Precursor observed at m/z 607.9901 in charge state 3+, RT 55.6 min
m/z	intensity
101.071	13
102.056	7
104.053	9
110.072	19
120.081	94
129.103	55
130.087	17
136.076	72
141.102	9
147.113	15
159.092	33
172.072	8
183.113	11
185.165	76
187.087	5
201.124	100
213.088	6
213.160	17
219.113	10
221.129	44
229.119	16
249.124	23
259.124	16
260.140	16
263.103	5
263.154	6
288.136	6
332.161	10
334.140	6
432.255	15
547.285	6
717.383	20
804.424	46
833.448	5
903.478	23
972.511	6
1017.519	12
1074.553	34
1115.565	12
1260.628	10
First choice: LVTFTWGNVSGIDREK
How sure: 99%
Formula: C82H128N22O25
Monoisotopic mass: 1820.9421 Da
Observed mass: 1820.948 Da
Residues whose order the peaks leave open: L1-V2, T3-T5, G11-I12, R14-E15
Fragment matches:
101.071	13	?
102.056	7	imm(E)
104.053	9	?
110.072	19	?
120.081	94	imm(F)
129.103	55	y1-H2O
130.087	17	y1-NH3
136.076	72	?
141.102	9	?
147.113	15	y1
159.092	33	imm(W)
172.072	8	internal GN
183.113	11	internal VT-H2O
185.165	76	a2
187.087	5	?
201.124	100	internal VT
213.088	6	?
213.160	17	b2
219.113	10	?
221.129	44	internal TF-CO
229.119	16	internal ID
249.124	23	internal TF
259.124	16	y2-NH3
260.140	16	internal TW-CO
263.103	5	?
263.154	6	?
288.136	6	internal TW
332.161	10	?
334.140	6	?
432.255	15	y3
547.285	6	y4
717.383	20	y6
804.424	46	y7
833.448	5	?
903.478	23	y8
972.511	6	?
1017.519	12	y9
1074.553	34	y10
1115.565	12	?
1260.628	10	y11

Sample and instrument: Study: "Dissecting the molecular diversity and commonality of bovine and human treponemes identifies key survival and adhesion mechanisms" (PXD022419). Cleaved with trypsin. Instrument | Q Exactive.